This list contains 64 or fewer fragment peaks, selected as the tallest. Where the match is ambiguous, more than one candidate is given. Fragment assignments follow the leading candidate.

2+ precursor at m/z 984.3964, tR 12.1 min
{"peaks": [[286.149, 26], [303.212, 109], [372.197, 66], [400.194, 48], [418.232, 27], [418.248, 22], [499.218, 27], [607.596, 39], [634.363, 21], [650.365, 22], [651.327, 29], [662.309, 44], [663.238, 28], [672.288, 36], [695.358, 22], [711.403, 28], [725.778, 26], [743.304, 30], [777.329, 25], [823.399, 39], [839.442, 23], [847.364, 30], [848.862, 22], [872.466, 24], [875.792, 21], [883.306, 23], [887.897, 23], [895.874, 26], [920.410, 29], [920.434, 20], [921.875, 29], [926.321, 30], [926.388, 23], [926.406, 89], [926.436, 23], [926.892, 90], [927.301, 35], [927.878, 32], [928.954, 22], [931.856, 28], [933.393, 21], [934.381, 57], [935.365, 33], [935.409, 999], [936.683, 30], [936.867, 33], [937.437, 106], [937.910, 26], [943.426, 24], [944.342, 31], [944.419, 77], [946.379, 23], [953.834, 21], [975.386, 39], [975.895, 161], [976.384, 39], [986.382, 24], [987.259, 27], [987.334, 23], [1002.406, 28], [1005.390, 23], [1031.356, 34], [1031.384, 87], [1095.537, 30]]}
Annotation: y2 +KR = 303.212; y3 +D = 418.248; y5 +ED = 662.309; y6 +D = 777.329; y7 +S(+79.97) = 944.342; y8 +S = 1031.356; b2 +RE = 286.149; b3 +N = 400.194; b8 = 937.437; y7-H2O = 926.321; y7-NH3 = 927.301; y8-H3PO4 = 933.393; b8-NH3 = 920.410; a3 = 372.197; precursor-H3PO4²⁺ = 935.409; precursor-H2O²⁺ = 975.386; precursor-NH3²⁺ = 975.895
ID: RENPPVEDSS(+79.97)DEDDKR
Assignment confidence: likely, 65%
Alternatives: RENPPVEDS(+79.97)SDEDDKR - unlikely, 30%
Positional isomers that this scan does not fully resolve.
Source protein: Dolichyl-diphosphooligosaccharide--protein glycosyltransferase subunit STT3B (STT3B, Q8TCJ2); Protein positions: 490-505; Protein's organism: Homo sapiens; Observed mass: 1966.778 Da

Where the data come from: Species: Homo sapiens. Proteolytic enzyme: trypsin. Source instrument: autoflex.